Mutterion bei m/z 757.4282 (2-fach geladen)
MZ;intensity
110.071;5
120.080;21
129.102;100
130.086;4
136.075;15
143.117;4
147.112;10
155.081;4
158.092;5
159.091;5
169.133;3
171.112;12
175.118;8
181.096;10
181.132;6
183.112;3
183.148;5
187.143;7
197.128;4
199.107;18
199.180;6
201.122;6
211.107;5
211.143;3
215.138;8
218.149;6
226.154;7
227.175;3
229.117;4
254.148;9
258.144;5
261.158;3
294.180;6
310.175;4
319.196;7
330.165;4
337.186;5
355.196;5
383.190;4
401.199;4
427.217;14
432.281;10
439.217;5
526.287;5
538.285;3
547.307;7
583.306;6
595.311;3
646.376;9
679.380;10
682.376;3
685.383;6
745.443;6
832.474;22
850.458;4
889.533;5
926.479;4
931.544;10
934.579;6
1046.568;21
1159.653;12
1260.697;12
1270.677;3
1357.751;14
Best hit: (+57.02)-VPTIDVSVVDLTAK (high, 85%); else another sequence or form (very low, 15%)
PTMs: carbamidomethylation on the N-terminus | Formula: C67H116N16O23 | Calculated monoisotopic mass: 1512.8399 Da | Mass error: +1.3 ppm | Cleavages seen: 13 of 13 | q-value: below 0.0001 | Protein: Glyceraldehyde-3-phosphate dehydrogenase (GapC1, Q9M7R4) | Position in protein: 274-287 | Species: Phaeodactylum tricornutum | Measured neutral mass: 1512.842 Da | Order taken from the database: none
Fragment ions:
129.102 → a1+
832.474 → y8+
1046.568 → y10+
199.107 → internal-PT
427.217 → internal-PTID
1357.751 → y13+
1260.697 → y12+
1159.653 → y11+
171.112 → internal-PT-CO
181.096 → internal-PT-H2O
931.544 → y9+
432.281 → y4+
679.380 → y13++
147.112 → y1+
646.376 → y6+
254.148 → b2+
215.138 → internal-TI
226.154 → a2+
187.143 → internal-TI-CO
547.307 → y5+
319.196 → y3+
218.149 → y2+
583.306 → b5+
201.122 → y2-NH3+
745.443 → y7+
337.186 → b3-H2O+
355.196 → b3+
526.287 → internal-PTIDV
130.086 → y1-NH3+
197.128 → internal-TI-H2O
330.165 → internal-TID
401.199 → internal-DVSV
229.117 → internal-ID
850.458 → b8-H2O+
682.376 → b6+

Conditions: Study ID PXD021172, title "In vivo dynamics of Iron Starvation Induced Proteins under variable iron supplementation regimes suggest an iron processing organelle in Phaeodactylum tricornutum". Species sampled: Phaeodactylum tricornutum. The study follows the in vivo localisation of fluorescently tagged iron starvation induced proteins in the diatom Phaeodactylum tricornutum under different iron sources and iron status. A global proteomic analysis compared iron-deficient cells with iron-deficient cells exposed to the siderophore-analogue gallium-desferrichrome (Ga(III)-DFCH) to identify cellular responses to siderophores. Conditions of this sample: material: cells. Proteins were subjected to digestion with trypsin. Instrument: Q Exactive Plus.